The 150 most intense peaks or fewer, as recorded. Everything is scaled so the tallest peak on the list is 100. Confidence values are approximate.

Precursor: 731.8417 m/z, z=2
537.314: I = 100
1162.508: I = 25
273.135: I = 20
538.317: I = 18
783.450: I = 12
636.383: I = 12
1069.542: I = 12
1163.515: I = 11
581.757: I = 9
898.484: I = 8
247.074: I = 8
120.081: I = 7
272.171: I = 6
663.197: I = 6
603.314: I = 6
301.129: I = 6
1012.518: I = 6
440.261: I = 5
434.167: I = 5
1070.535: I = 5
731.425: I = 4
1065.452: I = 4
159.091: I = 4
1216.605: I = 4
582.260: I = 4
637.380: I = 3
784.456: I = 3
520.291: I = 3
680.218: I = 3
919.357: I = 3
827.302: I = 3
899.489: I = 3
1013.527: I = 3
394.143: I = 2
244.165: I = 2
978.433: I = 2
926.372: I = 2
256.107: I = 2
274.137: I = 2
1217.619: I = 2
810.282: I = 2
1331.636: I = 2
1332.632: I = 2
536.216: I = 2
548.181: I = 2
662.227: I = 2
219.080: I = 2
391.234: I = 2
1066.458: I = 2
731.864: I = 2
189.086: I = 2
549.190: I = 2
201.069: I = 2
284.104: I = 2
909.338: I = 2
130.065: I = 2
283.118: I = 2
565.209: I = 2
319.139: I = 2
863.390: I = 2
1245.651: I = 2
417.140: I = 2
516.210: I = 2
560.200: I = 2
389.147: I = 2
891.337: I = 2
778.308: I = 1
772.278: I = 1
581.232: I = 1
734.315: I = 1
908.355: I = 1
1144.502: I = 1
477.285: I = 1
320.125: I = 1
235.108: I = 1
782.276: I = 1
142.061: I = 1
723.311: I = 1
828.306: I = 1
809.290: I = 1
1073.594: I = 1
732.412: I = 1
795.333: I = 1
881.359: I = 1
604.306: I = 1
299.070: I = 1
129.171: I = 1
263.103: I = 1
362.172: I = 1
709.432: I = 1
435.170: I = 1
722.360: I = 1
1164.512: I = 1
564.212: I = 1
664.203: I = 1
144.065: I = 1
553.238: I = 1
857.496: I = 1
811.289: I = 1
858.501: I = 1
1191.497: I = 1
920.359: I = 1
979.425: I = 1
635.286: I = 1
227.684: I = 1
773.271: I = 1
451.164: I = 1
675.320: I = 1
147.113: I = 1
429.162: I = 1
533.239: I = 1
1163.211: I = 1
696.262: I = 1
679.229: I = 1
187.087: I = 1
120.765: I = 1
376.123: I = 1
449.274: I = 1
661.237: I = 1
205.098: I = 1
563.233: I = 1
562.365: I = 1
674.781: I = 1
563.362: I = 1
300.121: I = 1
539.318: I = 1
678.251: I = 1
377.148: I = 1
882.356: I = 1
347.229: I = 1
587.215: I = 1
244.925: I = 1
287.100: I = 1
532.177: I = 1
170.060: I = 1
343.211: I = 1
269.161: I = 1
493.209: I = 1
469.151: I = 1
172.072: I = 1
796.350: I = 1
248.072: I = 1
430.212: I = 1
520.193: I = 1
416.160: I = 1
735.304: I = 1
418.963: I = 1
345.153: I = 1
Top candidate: MDFGNDFVPPAPR [99%]
Mods: none; Calculated monoisotopic mass: 1461.6711 Da; Error: -1.5 ppm; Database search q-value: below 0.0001; Protein's organism: Homo sapiens
What each peak is: y5 = 537.314, y5+i = 538.317, y7 = 783.450, y6 = 636.383, y10 = 1069.542, y8 = 898.484, b2 = 247.074, immonium F = 120.081, y2 = 272.171, y9 = 1012.518, y4 = 440.261, internal DFGN = 434.167, y11 = 1216.605, y7+i = 784.456, y5-17 = 520.291, b7 = 827.302, y8+i = 899.489, y9+i = 1013.527, b3 = 394.143, b8 = 926.372, b7-17 = 810.282, y12 = 1331.636, y12+i = 1332.632, b5-17 = 548.181, b6-18 = 662.227, a2 = 219.080, b8-17 = 909.338, b5 = 565.209, internal FGN = 319.139, b8-18 = 908.355, internal DFG = 320.125, internal DF-28 = 235.108, b7+i = 828.306, b7-18 = 809.290, internal DF = 263.103, internal DFV = 362.172, internal DFGN+i = 435.170, b7-17+i = 811.289, b4 = 451.164, internal FG = 205.098, y5+2i = 539.318, internal NDF = 377.148, internal GND = 287.100, y3 = 343.211, internal GN = 172.072

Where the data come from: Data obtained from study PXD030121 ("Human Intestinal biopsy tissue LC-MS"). The sample was prepared from Homo sapiens. Experimental condition: material: colon biopsy tissue; clinical group: severe ulcerative colitis; treatment: none (no infliximab history). Cleavage enzyme: trypsin. Instrument: Orbitrap Exploris 480, HCD.